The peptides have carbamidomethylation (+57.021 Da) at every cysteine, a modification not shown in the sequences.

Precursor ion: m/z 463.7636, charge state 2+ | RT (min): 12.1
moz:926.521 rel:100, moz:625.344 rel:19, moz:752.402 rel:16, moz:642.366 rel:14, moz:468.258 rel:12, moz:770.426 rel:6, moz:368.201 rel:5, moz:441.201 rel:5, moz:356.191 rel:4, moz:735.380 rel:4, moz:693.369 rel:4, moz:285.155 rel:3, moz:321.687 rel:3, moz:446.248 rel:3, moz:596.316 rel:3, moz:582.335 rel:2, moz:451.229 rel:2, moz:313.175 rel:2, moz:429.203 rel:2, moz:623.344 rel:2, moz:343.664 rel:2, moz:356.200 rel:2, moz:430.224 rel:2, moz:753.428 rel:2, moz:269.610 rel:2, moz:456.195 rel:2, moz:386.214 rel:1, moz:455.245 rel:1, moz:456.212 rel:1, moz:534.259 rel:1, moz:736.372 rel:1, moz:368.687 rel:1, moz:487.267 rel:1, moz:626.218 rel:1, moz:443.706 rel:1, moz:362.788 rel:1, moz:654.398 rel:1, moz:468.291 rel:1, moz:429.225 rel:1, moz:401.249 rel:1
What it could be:
1) GVQPVRDR (prob. 98%)
Modified residues: none
Elemental formula: C38H67N15O12
Theoretical neutral mass: 925.5094 Da
Precursor mass error: +3.5 ppm
Matched intensity: 35%
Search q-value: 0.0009
Protein: DEAD-box ATP-dependent RNA helicase RhpA (rhlB, A0A0H3C8I9)
Location: 484-491
Species: Caulobacter vibrioides
Observed mass: 925.513 Da
Ions assigned: 285.155 is b3; 313.175 is y5-NH3++; 321.687 is y5++; 446.248 is y3; 455.245 is precursor-NH3++; 468.258 is PVRD internal; 625.344 is y5-NH3; 642.366 is y5; 735.380 is b7-NH3; 752.402 is b7; 770.426 is y6

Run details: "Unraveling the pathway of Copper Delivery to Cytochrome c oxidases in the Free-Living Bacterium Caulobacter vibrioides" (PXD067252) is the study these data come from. This one is from Caulobacter vibrioides NA1000. The sample: strain: NA1000; material: whole cells. The proteins underwent trypsin digestion. Run on timsTOF Pro.